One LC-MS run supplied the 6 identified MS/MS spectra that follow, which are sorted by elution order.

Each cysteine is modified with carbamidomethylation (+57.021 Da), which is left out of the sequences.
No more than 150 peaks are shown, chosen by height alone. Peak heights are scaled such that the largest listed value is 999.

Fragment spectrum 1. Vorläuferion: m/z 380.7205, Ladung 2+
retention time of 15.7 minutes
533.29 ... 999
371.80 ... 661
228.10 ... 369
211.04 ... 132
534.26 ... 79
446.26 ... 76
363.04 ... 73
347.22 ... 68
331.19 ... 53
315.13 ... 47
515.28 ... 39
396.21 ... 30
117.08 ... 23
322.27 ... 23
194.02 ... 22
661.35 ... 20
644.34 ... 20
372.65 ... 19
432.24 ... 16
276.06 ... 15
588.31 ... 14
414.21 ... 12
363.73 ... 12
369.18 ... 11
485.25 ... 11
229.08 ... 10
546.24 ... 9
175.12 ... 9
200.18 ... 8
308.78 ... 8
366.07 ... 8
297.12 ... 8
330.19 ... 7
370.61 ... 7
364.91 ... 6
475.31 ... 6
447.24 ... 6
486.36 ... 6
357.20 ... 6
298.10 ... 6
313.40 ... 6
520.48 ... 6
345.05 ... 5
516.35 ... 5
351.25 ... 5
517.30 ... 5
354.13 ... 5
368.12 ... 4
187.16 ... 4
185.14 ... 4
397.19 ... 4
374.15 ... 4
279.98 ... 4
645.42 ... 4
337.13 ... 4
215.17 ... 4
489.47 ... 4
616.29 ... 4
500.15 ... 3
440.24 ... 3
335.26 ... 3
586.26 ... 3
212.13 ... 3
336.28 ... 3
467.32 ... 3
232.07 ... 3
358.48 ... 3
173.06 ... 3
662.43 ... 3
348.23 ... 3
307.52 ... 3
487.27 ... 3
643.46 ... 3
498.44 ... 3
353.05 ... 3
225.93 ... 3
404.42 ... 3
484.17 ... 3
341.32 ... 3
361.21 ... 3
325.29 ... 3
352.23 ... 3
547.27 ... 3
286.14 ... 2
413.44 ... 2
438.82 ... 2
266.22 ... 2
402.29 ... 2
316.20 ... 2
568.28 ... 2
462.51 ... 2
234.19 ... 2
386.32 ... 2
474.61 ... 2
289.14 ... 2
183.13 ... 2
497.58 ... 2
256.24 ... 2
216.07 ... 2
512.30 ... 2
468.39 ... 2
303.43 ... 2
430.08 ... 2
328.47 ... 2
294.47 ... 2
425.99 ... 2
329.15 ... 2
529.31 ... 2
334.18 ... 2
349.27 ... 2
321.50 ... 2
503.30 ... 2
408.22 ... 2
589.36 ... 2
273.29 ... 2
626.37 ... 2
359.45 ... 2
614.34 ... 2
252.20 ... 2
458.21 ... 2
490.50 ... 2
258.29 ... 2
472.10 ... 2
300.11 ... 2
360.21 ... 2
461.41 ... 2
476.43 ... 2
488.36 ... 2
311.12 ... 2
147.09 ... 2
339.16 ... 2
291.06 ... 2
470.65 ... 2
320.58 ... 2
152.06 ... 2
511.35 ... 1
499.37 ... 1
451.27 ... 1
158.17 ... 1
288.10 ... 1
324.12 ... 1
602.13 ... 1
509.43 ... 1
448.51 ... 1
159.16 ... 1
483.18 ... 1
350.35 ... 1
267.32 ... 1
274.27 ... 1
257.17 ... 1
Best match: VQSVATR
How sure: secure, 99%
Mods: none; Observed mass: 759.426 Da
Peak labels: 211.04: b2-NH3, 228.10: b2, 315.13: b3, 322.27: y6-H2O++, 331.19: y6++, 347.22: y3, 371.80: p-H2O++, 396.21: b4-H2O, 397.19: b4-H2O M+1, 446.26: y4, 447.24: y4 M+1, 515.28: y5-H2O, 516.35: y5-H2O M+1, 533.29: y5, 534.26: y5 M+1, 661.35: y6, 662.43: y6 M+1

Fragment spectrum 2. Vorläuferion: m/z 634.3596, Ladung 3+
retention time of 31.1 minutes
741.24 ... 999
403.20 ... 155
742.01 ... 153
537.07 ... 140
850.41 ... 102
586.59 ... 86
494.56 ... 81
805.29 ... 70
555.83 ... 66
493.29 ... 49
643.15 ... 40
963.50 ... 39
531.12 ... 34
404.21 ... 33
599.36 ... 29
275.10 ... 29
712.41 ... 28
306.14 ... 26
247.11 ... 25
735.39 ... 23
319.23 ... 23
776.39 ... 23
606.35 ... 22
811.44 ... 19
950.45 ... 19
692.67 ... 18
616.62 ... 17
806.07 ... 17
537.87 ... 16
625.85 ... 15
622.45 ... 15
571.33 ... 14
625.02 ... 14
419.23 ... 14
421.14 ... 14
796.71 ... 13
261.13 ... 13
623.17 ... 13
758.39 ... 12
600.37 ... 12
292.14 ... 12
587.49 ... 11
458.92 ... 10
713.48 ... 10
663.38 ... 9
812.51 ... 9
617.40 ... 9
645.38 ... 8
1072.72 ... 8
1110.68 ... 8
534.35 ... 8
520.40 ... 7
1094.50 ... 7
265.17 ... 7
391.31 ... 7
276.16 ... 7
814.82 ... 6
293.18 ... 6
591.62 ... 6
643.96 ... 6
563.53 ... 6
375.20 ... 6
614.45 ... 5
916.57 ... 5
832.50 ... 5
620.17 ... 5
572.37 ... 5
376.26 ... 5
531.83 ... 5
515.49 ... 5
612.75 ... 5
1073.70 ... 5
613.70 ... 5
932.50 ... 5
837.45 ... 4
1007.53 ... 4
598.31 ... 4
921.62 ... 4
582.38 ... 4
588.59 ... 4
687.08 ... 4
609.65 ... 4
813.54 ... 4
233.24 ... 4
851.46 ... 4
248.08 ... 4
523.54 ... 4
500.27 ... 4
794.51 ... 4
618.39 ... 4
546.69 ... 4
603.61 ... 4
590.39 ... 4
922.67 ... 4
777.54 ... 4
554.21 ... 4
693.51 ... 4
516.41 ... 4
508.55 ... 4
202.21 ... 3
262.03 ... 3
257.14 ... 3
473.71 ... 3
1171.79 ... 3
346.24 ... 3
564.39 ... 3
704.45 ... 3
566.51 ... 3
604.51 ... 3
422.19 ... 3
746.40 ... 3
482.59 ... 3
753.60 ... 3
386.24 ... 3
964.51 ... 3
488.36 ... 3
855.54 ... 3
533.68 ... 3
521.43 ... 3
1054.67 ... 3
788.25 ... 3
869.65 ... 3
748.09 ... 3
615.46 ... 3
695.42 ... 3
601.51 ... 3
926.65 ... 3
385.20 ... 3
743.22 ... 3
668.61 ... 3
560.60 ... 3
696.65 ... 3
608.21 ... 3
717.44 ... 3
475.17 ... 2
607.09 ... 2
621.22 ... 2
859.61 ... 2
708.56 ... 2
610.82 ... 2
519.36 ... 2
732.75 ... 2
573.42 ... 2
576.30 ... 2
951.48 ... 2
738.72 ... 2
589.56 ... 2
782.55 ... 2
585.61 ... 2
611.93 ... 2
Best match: EYQPVLVGVGTGADVLRK
How sure: probable, 90%
Mods: none; Observed mass: 1900.057 Da
Peak labels: 275.10: b2-H2O, 403.20: b3-H2O, 493.29: b9++, 494.56: y15+++, 537.07: y11++ or y16+++, 586.59: y12++, 599.36: b5-H2O, 600.37: b5-H2O M+1, 643.15: y13++, 712.41: b6-H2O, 713.48: b6-H2O M+1, 741.24: y15++, 805.29: y16++

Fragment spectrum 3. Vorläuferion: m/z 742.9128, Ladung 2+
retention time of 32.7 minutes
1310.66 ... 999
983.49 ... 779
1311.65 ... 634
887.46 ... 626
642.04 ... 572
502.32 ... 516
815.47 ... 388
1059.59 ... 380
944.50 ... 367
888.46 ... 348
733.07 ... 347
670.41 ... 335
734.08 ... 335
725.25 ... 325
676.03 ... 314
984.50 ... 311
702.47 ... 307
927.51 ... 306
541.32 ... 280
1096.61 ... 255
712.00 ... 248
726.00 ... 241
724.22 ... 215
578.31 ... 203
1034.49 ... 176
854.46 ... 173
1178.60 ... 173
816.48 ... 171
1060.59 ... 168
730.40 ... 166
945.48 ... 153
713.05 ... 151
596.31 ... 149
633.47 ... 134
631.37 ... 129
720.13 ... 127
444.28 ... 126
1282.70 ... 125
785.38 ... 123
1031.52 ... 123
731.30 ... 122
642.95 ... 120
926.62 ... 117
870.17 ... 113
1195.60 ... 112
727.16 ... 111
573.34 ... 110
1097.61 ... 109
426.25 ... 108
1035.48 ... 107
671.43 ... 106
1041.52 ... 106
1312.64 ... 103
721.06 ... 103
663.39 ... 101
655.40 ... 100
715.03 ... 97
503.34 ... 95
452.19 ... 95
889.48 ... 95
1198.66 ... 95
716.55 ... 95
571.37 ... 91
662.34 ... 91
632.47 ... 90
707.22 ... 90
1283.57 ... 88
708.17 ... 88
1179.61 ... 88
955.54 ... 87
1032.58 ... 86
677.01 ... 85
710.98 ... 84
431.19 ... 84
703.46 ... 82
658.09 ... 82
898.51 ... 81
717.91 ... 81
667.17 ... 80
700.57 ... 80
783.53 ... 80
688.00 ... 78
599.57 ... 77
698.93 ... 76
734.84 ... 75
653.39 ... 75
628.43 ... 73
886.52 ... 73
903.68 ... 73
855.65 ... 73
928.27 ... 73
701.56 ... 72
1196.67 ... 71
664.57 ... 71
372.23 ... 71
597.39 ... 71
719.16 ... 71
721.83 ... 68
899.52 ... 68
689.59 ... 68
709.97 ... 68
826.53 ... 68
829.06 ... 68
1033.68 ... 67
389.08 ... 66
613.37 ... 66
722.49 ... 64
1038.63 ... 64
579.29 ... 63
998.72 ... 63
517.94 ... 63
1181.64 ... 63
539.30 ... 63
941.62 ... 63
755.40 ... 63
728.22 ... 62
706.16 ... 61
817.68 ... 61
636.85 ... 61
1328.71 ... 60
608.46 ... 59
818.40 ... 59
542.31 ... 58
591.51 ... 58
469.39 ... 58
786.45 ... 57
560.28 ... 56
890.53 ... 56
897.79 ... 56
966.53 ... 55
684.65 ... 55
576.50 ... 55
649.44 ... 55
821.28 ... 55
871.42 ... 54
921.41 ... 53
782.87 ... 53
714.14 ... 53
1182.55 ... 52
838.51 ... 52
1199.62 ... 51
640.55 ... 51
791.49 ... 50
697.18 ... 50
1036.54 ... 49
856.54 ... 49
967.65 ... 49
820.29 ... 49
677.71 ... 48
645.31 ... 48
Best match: GIVRDELAEIVDR
How sure: secure, 99%
Mods: none; Observed mass: 1483.811 Da
Peak labels: 372.23: y3-NH3, 426.25: b4, 502.32: y4, 503.34: y4 M+1, 541.32: b5, 542.31: b5 M+1, 613.37: y5-H2O, 631.37: y5, 653.39: b6-NH3, 658.09: y11++, 670.41: b6, 671.43: b6 M+1, 702.47: y6, 703.46: y6 M+1, 783.53: b7, 815.47: y7, 816.48: y7 M+1, 826.53: a8, 854.46: b8, 855.65: b8 M+1, 944.50: y8, 945.48: y8 M+1, 955.54: a9, 966.53: b9-NH3, 983.49: b9, 984.50: b9 M+1, 1041.52: y9-H2O, 1059.59: y9, 1060.59: y9 M+1, 1096.61: b10, 1097.61: b10 M+1, 1195.60: b11, 1196.67: b11 M+1, 1310.66: b12, 1311.65: b12 M+1

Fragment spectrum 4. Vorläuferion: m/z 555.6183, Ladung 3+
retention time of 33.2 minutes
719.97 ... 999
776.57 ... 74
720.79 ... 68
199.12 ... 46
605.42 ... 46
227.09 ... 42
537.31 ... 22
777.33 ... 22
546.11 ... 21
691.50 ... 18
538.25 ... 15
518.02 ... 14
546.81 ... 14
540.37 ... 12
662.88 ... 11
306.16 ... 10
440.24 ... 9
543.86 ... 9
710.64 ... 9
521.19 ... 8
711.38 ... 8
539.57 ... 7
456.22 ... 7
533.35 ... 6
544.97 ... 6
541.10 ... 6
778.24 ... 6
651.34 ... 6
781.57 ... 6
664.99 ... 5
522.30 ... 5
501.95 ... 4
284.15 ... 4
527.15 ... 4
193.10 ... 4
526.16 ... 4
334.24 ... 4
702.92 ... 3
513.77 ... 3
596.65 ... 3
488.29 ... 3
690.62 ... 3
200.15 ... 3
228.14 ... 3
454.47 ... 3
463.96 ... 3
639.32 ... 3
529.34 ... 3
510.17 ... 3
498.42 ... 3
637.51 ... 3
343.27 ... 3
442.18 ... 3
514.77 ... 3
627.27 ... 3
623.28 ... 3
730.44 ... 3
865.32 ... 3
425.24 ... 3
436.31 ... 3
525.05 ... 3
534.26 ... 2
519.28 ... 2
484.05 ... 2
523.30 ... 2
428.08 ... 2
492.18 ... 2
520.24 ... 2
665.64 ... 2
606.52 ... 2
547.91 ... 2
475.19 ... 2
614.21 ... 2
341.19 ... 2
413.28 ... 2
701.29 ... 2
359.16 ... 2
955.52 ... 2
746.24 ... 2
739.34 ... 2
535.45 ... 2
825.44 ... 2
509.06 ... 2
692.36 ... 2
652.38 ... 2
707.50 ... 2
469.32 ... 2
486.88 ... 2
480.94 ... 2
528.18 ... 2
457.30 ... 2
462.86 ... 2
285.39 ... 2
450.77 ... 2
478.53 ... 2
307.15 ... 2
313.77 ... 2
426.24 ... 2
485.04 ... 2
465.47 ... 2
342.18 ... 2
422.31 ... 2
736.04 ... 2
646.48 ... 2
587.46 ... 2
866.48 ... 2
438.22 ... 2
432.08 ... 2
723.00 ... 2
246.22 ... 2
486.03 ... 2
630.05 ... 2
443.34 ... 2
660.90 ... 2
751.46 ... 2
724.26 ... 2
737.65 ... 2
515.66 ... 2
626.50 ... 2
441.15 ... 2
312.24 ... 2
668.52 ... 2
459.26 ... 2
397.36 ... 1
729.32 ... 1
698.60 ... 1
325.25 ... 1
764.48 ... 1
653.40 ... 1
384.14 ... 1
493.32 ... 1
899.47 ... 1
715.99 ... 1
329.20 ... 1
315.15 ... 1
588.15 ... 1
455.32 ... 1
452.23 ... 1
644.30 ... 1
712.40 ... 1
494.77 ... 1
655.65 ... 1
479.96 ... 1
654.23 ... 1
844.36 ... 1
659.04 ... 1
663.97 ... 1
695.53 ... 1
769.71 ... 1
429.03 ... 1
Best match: LLGGDPWTDAVDLHR
How sure: probable, 90%
Mods: none; Observed mass: 1663.833 Da
Peak labels: 199.12: a2, 227.09: b2, 605.42: y10++, 719.97: y13++, 776.57: y14++

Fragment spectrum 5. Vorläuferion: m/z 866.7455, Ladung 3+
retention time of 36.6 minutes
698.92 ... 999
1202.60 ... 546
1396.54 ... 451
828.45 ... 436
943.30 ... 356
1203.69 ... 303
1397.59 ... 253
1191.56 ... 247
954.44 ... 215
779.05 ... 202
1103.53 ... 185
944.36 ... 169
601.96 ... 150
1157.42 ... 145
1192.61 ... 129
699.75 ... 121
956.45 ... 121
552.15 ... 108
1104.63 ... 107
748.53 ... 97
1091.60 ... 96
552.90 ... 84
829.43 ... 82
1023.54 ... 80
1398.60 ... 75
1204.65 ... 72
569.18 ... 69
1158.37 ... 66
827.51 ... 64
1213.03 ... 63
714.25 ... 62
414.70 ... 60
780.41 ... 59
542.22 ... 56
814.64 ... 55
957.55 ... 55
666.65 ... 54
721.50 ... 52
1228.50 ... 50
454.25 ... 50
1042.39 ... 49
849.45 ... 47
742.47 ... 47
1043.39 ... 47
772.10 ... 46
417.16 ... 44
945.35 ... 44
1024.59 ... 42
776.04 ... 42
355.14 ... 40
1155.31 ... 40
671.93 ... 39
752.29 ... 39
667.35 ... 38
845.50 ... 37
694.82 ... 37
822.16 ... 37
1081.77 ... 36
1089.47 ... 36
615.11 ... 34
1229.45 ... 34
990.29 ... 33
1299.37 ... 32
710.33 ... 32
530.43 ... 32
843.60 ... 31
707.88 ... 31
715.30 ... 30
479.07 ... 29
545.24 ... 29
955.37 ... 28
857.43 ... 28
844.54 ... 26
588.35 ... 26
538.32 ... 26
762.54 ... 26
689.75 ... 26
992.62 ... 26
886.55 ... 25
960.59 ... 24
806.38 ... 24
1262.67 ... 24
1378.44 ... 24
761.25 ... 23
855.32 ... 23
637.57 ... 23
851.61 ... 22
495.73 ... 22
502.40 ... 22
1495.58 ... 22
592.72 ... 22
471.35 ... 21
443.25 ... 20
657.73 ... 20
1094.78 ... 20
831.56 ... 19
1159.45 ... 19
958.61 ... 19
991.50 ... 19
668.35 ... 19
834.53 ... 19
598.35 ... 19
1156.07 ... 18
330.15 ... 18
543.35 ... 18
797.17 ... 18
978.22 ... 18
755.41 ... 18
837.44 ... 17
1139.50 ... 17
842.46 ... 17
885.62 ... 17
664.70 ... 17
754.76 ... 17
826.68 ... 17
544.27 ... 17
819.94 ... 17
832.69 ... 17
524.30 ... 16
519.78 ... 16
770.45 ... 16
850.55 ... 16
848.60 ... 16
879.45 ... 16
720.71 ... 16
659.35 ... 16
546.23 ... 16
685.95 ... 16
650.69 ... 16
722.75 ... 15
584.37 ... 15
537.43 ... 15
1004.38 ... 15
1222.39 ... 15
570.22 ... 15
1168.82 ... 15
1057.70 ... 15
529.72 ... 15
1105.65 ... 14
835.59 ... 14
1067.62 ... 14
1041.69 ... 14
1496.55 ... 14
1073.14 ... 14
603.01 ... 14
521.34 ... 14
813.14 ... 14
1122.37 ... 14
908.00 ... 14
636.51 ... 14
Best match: SREIEVLEFVPAADVDPM(+15.99)M(+15.99)FDR
How sure: secure, 99%
Mods: oxidation on M18 and oxidation on M19; Observed mass: 2597.215 Da
Peak labels: 355.14: b3-H2O, 552.15: b9++, 601.96: b10++, 698.92: y12++, 748.53: y13++, 779.05: b14++, 827.51: b7, 828.45: b15++, 943.30: y7, 944.36: y7 M+1, 956.45: b8, 957.55: b8 M+1, 992.62: y17++, 1042.39: y8, 1103.53: b9, 1104.63: b9 M+1, 1157.42: y9, 1158.37: y9 M+1, 1202.60: b10, 1203.69: b10 M+1, 1228.50: y10, 1229.45: y10 M+1, 1396.54: y12, 1397.59: y12 M+1, 1495.58: y13, 1496.55: y13 M+1

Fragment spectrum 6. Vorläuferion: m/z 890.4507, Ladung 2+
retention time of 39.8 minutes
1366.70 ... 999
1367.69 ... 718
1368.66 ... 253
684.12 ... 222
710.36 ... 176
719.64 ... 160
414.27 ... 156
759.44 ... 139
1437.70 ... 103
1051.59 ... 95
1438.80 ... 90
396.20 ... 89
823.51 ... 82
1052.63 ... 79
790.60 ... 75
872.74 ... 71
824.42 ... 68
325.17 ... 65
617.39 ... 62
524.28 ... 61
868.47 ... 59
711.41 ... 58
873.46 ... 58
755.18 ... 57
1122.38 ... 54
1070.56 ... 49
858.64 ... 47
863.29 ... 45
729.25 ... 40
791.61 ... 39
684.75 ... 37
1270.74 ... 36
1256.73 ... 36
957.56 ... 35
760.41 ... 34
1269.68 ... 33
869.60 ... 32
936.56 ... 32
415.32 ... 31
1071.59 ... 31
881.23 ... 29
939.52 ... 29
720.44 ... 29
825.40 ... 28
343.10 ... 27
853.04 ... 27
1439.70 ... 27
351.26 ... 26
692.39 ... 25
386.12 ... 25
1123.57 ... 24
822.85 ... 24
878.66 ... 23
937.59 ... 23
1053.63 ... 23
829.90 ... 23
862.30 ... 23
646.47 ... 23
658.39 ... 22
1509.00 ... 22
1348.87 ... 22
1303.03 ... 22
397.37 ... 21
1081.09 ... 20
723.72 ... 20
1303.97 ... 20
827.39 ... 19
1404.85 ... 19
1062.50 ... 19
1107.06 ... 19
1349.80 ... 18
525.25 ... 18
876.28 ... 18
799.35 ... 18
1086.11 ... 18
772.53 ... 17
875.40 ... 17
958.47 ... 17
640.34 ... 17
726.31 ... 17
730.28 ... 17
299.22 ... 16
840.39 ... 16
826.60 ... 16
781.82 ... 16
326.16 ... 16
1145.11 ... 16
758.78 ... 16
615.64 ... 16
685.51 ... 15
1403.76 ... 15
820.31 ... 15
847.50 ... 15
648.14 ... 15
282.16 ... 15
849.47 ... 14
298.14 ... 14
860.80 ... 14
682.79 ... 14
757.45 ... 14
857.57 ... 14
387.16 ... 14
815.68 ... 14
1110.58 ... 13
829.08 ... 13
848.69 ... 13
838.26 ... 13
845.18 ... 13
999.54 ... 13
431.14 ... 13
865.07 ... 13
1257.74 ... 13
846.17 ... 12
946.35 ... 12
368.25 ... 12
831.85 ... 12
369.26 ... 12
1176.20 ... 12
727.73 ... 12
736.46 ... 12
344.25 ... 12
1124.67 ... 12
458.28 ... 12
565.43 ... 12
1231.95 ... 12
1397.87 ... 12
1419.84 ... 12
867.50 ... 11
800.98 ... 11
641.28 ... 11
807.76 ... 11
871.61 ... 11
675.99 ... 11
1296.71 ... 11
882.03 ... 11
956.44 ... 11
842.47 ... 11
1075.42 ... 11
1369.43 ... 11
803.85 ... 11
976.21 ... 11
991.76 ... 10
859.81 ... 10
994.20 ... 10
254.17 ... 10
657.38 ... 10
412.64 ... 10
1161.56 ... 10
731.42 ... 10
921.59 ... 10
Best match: SLAAAPFADILWM(+15.99)ETK
How sure: secure, 99%
Mods: oxidation on M13; Observed mass: 1778.887 Da
Peak labels: 325.17: b4-H2O, 343.10: b4, 396.20: b5-H2O, 397.37: b5-H2O M+1, 414.27: b5, 415.32: b5 M+1, 524.28: y4, 525.25: y4 M+1, 658.39: b7, 684.12: y11++, 692.39: y5-H2O, 710.36: y5, 719.64: y12++, 790.60: y14++, 823.51: y6, 936.56: y7, 937.59: y7 M+1, 939.52: b10-H2O, 957.56: b10, 958.47: b10 M+1, 1051.59: y8, 1070.56: b11, 1071.59: b11 M+1, 1256.73: b12, 1257.74: b12 M+1, 1269.68: y10, 1366.70: y11, 1367.69: y11 M+1, 1437.70: y12, 1438.80: y12 M+1

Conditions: The sample was taken from Mycobacterium tuberculosis variant bovis BCG. The proteomes of membrane vesicles (extracellular vesicles) from Mycobacterium bovis BCG were compared between two culture conditions: static culture in Sauton's medium, used for vaccine production, and planktonic culture in Mueller-Hinton II broth. Two samples came from each condition. Sample conditions: strain: BCG; material: membrane vesicles; extract: SDS-PAGE in-gel tryptic digest. Digestion: trypsin. Source instrument: LTQ Orbitrap Velos Pro. Fragment masses are of low resolution, good to about 0.5 m/z.